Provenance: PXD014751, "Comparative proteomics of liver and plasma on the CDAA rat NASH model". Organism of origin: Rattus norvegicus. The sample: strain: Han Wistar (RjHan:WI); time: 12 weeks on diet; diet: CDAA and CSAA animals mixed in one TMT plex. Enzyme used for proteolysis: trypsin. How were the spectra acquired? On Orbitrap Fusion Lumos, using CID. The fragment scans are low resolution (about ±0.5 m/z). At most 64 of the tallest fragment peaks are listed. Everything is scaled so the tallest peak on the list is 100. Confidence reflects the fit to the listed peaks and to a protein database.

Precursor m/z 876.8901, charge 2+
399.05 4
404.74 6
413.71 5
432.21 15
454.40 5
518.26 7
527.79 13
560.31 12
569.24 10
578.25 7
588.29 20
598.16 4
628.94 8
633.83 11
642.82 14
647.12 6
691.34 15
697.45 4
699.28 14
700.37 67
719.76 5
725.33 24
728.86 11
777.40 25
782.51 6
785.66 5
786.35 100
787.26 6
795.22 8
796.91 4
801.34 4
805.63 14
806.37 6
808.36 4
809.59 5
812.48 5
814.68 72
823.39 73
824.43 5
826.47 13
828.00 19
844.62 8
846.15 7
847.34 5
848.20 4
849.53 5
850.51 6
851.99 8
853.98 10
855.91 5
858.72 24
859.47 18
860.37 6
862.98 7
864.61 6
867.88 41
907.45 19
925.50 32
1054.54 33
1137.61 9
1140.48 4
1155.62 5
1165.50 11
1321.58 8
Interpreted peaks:
598.16 → y5
699.28 → y6
1165.50 → y10
1321.58 → y12
432.21 → b2
588.29 → b4
725.33 → b5
826.47 → b6
925.50 → b7
1054.54 → b8
527.79 → b8²⁺
1155.62 → b9
642.82 → b10²⁺
700.37 → b11²⁺
728.86 → b12²⁺
786.35 → b13²⁺
808.36 → b6-H2O
907.45 → b7-H2O
1137.61 → b9-H2O
560.31 → a4
697.45 → a5
867.88 → p-H2O²⁺
Possible sequences:
1) [TMT6plex]-SDGVHTVETEDGDY 99%
Modifications: a TMT 6/10/11-plex tag on the N-terminus; Matched intensity: 50%; Protein's organism: Rattus norvegicus; Observed mass: 1751.766 Da